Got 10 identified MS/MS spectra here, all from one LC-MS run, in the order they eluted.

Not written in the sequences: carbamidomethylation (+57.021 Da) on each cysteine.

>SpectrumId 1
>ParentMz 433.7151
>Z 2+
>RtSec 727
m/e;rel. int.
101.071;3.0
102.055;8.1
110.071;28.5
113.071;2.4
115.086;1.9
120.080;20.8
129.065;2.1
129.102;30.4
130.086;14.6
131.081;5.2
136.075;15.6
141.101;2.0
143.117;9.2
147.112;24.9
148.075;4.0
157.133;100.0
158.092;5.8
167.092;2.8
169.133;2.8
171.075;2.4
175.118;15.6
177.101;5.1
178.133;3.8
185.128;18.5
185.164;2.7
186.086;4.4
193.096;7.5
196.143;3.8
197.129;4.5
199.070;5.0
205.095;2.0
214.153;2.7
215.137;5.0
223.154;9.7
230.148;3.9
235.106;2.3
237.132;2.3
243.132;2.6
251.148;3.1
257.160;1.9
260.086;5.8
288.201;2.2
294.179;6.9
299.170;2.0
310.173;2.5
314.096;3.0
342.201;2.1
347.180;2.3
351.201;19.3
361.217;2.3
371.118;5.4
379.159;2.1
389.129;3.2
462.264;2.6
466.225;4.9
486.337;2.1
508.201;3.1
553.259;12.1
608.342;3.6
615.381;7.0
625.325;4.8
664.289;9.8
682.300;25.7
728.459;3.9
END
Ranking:
  AIESDGFK 99%
Explained peaks: 102.055 -> Imm-E, 120.080 -> Imm-F, 129.102 -> y1-H2O, 130.086 -> y1-NH3, 147.112 -> y1, 157.133 -> a2, 177.101 -> internal GF-CO, 185.128 -> b2, 205.095 -> internal GF, 215.137 -> internal IE-CO, 243.132 -> internal IE, 260.086 -> internal SDG, 294.179 -> y2, 351.201 -> y3, 389.129 -> internal ESDG, 466.225 -> y4, 553.259 -> y5, 664.289 -> y6-H2O, 682.300 -> y6

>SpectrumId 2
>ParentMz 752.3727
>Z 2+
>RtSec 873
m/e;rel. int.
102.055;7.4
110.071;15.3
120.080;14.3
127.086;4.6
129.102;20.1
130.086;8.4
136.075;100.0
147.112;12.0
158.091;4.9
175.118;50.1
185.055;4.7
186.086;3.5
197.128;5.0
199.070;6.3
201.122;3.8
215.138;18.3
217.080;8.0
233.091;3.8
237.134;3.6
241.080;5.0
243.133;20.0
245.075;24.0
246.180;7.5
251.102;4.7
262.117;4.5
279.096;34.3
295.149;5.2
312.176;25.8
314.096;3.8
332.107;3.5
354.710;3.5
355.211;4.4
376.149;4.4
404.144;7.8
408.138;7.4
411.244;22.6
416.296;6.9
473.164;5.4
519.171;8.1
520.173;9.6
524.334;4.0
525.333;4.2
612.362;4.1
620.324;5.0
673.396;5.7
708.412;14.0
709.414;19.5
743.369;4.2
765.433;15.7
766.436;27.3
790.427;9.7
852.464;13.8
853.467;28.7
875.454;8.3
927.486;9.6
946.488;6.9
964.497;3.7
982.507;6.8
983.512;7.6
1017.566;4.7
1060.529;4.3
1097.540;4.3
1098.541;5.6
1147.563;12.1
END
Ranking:
  ESFNVHGISTGEVK 90%
Explained peaks: 102.055 -> a1, 110.071 -> Imm-H, 120.080 -> Imm-F, 129.102 -> y1-H2O, 130.086 -> y1-NH3, 147.112 -> y1, 199.070 -> b2-H2O, 217.080 -> b2, 246.180 -> y2, 620.324 -> y6, 743.369 -> p-H2O^2+, 790.427 -> y8, 927.486 -> y9

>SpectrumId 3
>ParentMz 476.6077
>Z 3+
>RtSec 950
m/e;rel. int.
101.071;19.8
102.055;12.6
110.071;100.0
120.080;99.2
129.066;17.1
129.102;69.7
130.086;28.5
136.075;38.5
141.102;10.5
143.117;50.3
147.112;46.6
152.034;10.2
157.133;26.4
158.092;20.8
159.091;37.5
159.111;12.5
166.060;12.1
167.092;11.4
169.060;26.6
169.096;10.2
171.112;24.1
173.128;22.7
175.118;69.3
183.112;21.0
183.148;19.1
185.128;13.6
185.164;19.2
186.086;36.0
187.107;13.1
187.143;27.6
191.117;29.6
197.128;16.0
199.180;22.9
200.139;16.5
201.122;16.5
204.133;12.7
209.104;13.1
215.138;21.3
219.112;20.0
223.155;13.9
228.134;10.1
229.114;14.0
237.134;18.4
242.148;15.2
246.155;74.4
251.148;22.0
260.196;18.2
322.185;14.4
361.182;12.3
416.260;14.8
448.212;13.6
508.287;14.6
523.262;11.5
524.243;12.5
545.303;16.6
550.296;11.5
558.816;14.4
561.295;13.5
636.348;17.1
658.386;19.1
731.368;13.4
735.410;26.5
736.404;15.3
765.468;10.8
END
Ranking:
  TPLHALHLELGAR 98%
Explained peaks: 102.055 -> Imm-E, 110.071 -> Imm-H, 158.092 -> y1-NH3, 171.112 -> a2, 175.118 -> y1, 242.148 -> internal LGA, 246.155 -> y2, 322.185 -> internal LHA, 416.260 -> y4, 545.303 -> y5, 550.296 -> y10-NH3^2+, 558.816 -> y10^2+, 658.386 -> y6

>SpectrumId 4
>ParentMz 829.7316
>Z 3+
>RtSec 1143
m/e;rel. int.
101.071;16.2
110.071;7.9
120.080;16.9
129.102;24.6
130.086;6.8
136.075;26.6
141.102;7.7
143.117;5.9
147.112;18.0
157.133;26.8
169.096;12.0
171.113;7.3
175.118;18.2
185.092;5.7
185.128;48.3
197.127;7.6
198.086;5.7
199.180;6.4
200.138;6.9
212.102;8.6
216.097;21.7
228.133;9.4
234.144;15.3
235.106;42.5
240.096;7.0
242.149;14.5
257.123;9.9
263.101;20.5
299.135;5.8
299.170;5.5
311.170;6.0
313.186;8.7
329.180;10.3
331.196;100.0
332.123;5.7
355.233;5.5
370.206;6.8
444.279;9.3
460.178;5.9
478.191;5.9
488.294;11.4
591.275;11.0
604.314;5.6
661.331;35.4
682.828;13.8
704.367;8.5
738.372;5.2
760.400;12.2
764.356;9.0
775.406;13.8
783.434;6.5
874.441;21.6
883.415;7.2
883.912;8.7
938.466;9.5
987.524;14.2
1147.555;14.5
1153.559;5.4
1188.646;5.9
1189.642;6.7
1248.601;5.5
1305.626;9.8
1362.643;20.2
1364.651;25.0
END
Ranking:
  DFSQLIQQYPNSQYATDANKR 99%
Explained peaks: 101.071 -> Imm-Q, 120.080 -> Imm-F, 136.075 -> Imm-Y, 175.118 -> y1, 235.106 -> a2, 263.101 -> b2, 299.135 -> internal PNS, 311.170 -> internal SQL-H2O, 329.180 -> internal SQL, 332.123 -> b3-H2O, 370.206 -> internal IQQ, 460.178 -> b4-H2O, 478.191 -> b4, 488.294 -> y4, 591.275 -> b5, 682.828 -> y12^2+, 764.356 -> y13^2+, 775.406 -> y7, 883.415 -> y15-H2O^2+, 883.912 -> y15-NH3^2+, 938.466 -> y8, 1153.559 -> y10, 1364.651 -> y12
Likely also present: LALGGTCLNVGCIPSK/2 at m/z 830.43, with 147.112 -> y1, 185.128 -> b2, 234.144 -> y2, 331.196 -> y3, 355.233 -> b4, 444.279 -> y4, 604.314 -> y5, 661.331 -> y6, 760.400 -> y7, 874.441 -> y8, 987.524 -> y9, 1147.555 -> y10, 1248.601 -> y11, 1305.626 -> y12, 1362.643 -> y13

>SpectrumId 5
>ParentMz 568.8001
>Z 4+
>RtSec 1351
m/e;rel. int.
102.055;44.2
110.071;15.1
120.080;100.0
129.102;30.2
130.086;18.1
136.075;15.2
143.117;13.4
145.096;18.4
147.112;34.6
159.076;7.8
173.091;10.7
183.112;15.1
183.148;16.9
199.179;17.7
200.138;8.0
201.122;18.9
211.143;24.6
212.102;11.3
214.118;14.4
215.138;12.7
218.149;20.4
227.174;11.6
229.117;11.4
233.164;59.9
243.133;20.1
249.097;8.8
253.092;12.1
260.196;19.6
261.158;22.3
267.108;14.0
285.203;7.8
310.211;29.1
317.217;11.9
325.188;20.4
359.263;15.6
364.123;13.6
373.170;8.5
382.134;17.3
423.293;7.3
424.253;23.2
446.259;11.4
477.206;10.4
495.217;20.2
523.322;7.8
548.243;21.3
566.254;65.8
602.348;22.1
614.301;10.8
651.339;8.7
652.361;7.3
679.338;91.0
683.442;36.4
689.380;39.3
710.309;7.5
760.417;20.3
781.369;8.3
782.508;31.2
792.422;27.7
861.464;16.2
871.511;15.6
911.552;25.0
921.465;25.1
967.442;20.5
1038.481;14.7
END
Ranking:
  LFGSIGTHDIADALTASGVEVAK 90%
Explained peaks: 102.055 -> Imm-E, 110.071 -> Imm-H, 120.080 -> Imm-F, 129.102 -> y1-H2O, 130.086 -> y1-NH3, 147.112 -> y1, 200.138 -> y2-H2O, 201.122 -> y2-NH3, 218.149 -> y2, 233.164 -> a2, 261.158 -> b2, 317.217 -> y3, 373.170 -> internal SGVE, 446.259 -> y4, 602.348 -> y6, 614.301 -> b12^2+, 689.380 -> y7, 760.417 -> y8, 861.464 -> y9

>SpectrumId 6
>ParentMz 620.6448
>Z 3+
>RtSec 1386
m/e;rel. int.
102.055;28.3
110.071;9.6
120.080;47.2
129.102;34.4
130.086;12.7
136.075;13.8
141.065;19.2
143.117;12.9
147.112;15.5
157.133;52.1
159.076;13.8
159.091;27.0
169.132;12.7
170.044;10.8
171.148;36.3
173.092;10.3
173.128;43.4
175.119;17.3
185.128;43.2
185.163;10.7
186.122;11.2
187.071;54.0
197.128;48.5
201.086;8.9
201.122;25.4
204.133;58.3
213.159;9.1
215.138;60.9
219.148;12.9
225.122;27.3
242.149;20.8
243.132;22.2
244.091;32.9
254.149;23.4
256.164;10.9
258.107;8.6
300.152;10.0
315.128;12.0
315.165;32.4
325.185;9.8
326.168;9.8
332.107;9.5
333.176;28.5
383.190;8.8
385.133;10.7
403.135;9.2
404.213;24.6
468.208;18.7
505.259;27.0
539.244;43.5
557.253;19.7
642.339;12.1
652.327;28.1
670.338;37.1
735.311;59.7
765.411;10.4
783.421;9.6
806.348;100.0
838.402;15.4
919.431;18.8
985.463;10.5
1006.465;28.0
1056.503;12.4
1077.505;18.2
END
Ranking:
  ELGEGALLASLADDTAEGK 99%
Explained peaks: 102.055 -> a1, 129.102 -> y1-H2O, 130.086 -> y1-NH3, 141.065 -> internal AS-H2O, 147.112 -> y1, 157.133 -> internal AL-CO, 159.076 -> internal AS, 173.092 -> internal TA, 173.128 -> internal SL-CO, 185.128 -> internal AL, 186.122 -> y2-H2O, 187.071 -> internal GE, 201.086 -> internal AE, 201.122 -> internal SL, 204.133 -> y2, 215.138 -> a2, 225.122 -> b2-H2O, 242.149 -> internal GAL, 243.132 -> b2, 244.091 -> internal GEG, 258.107 -> internal EGA, 300.152 -> b3, 315.128 -> internal GEGA, 315.165 -> y3-H2O, 332.107 -> internal DDT, 333.176 -> y3, 404.213 -> y4, 468.208 -> b5-H2O, 505.259 -> y5, 539.244 -> b6-H2O, 557.253 -> b6, 642.339 -> a7, 652.327 -> b7-H2O, 670.338 -> b7, 735.311 -> y7, 765.411 -> b8-H2O, 783.421 -> b8, 806.348 -> y8, 919.431 -> y9, 1006.465 -> y10, 1077.505 -> y11

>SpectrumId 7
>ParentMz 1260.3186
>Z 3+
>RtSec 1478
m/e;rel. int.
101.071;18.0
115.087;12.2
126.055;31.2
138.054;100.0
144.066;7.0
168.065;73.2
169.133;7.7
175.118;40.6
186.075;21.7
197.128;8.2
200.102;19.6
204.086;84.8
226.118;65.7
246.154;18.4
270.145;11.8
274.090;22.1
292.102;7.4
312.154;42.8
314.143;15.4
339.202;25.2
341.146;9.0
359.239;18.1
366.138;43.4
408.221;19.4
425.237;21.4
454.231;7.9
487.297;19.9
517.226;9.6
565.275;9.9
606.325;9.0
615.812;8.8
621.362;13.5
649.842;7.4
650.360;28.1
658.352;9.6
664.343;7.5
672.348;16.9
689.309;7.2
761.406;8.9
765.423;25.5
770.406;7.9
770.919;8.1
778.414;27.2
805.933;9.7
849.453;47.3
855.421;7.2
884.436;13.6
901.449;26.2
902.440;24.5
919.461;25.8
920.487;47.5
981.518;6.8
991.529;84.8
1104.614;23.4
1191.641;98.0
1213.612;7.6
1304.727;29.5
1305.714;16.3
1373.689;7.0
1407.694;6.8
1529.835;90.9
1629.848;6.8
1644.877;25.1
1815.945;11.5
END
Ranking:
  QANPAM[Oxidation]KGPIPVDLLTASGSGLDPQISLAAAQYQLAR 90%
Explained peaks: 101.071 -> a1, 169.133 -> internal PV-CO, 175.118 -> y1, 197.128 -> internal PV, 200.102 -> b2, 226.118 -> internal PQ, 246.154 -> y2, 312.154 -> internal PVD, 314.143 -> b3, 339.202 -> internal PQI, 341.146 -> internal DPQ, 359.239 -> y3, 425.237 -> internal IPVD, 454.231 -> internal LDPQ, 487.297 -> y4, 650.360 -> y5, 765.423 -> y14^2+, 778.414 -> y6, 849.453 -> y7, 920.487 -> y8, 991.529 -> y9, 1104.614 -> y10, 1191.641 -> y11, 1304.727 -> y12, 1529.835 -> y14, 1644.877 -> y15

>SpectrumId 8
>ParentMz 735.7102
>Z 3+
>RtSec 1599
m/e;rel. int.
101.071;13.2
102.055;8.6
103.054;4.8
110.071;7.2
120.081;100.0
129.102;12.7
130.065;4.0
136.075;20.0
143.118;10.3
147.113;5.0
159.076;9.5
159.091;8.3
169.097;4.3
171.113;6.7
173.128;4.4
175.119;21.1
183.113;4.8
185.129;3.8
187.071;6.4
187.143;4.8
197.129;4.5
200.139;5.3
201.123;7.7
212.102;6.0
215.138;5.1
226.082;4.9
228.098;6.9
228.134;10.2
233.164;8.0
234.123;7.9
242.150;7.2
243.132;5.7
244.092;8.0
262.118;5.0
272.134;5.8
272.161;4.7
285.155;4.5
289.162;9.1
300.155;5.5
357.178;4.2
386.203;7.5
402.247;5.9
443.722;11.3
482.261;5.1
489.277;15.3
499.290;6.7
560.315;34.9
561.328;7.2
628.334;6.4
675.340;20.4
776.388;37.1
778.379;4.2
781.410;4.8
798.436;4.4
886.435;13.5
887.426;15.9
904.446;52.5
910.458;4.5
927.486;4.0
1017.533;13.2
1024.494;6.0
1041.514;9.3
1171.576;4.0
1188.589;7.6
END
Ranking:
  TGLNLEGLENFIQTDASINR 99%
Explained peaks: 101.071 -> Imm-Q, 102.055 -> Imm-E, 120.081 -> Imm-F, 143.118 -> internal GL-CO, 159.076 -> b2, 171.113 -> internal GL, 173.128 -> internal SI-CO, 175.119 -> y1, 183.113 -> internal SI-H2O, 187.071 -> internal EG, 200.139 -> internal LN-CO, 201.123 -> internal SI, 215.138 -> internal LE-CO, 226.082 -> internal EN-H2O, 228.134 -> internal LN, 234.123 -> internal NF-CO, 242.150 -> internal IQ, 243.132 -> internal LE, 244.092 -> internal EN, 262.118 -> internal NF, 272.134 -> y2-NH3, 272.161 -> b3, 285.155 -> internal GLN, 289.162 -> y2, 300.155 -> internal LEG, 357.178 -> internal NLE, 386.203 -> b4, 402.247 -> y3, 443.722 -> y8-H2O^2+, 482.261 -> b5-NH3, 489.277 -> y4, 499.290 -> b5, 560.315 -> y5, 628.334 -> b6, 675.340 -> y6, 776.388 -> y7, 781.410 -> b8-NH3, 798.436 -> b8, 886.435 -> y8-H2O, 887.426 -> y8-NH3, 904.446 -> y8, 910.458 -> y16^2+, 927.486 -> b9, 1017.533 -> y9, 1024.494 -> b10-NH3, 1041.514 -> b10, 1188.589 -> b11

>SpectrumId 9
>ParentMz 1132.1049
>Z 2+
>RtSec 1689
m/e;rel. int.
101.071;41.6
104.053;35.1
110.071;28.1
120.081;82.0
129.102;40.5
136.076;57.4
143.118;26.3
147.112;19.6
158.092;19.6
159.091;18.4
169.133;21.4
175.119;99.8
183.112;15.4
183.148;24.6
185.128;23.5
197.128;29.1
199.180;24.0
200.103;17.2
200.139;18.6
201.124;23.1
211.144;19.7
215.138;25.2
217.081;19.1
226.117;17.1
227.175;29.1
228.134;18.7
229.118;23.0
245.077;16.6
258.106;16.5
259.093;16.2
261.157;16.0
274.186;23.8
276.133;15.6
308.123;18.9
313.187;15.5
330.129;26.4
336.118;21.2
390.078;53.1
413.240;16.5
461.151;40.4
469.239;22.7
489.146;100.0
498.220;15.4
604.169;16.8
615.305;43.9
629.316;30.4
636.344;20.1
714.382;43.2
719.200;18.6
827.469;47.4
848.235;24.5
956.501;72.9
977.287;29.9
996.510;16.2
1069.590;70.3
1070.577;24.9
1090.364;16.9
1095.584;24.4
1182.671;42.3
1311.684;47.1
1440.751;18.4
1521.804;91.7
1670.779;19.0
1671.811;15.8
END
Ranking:
  LLADTDLPLSEVAFAAGFGSLR 90%
Explained peaks: 120.081 -> Imm-F, 158.092 -> y1-NH3, 175.119 -> y1, 199.180 -> a2, 200.103 -> internal AAG, 227.175 -> b2, 276.133 -> internal AGF, 413.240 -> b4, 629.316 -> b6, 636.344 -> y6, 996.510 -> y10, 1095.584 -> y11, 1311.684 -> y13, 1521.804 -> y15

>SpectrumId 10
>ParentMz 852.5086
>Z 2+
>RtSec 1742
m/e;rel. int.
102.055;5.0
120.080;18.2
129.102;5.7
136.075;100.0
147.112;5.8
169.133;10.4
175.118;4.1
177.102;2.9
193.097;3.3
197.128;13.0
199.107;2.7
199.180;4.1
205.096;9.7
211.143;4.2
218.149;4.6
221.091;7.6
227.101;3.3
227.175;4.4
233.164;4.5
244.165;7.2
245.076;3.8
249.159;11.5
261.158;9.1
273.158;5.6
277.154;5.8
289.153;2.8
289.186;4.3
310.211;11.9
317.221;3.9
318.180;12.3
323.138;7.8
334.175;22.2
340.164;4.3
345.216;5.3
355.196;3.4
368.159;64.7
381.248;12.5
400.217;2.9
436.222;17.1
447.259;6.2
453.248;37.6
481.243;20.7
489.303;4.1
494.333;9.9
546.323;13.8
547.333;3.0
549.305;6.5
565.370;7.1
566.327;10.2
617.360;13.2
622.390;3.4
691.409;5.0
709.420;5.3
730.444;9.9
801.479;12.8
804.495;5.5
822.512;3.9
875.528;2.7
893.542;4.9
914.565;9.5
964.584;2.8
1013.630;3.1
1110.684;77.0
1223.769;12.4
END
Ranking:
  FGYILPVLALAGSLAAK 99%
Explained peaks: 120.080 -> Imm-F, 129.102 -> y1-H2O, 136.075 -> Imm-Y, 147.112 -> y1, 169.133 -> internal PV-CO, 177.102 -> a2, 193.097 -> internal GY-CO, 197.128 -> internal PV, 199.180 -> internal IL-CO, 205.096 -> b2, 211.143 -> internal LP, 218.149 -> y2, 221.091 -> internal GY, 227.175 -> internal IL, 249.159 -> internal YI-CO, 277.154 -> internal YI, 289.186 -> y3, 310.211 -> internal LPV, 334.175 -> internal GYI, 340.164 -> a3, 368.159 -> b3, 381.248 -> internal PVLA, 447.259 -> internal GYIL, 453.248 -> a4, 481.243 -> b4, 489.303 -> y5, 494.333 -> internal PVLAL, 546.323 -> y6, 547.333 -> y12-NH3^2+, 565.370 -> internal PVLALA, 617.360 -> y7, 730.444 -> y8, 801.479 -> y9, 914.565 -> y10, 1013.630 -> y11, 1110.684 -> y12, 1223.769 -> y13

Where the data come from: The sample was digested using trypsin. Run on Q Exactive HF, fragmented with HCD.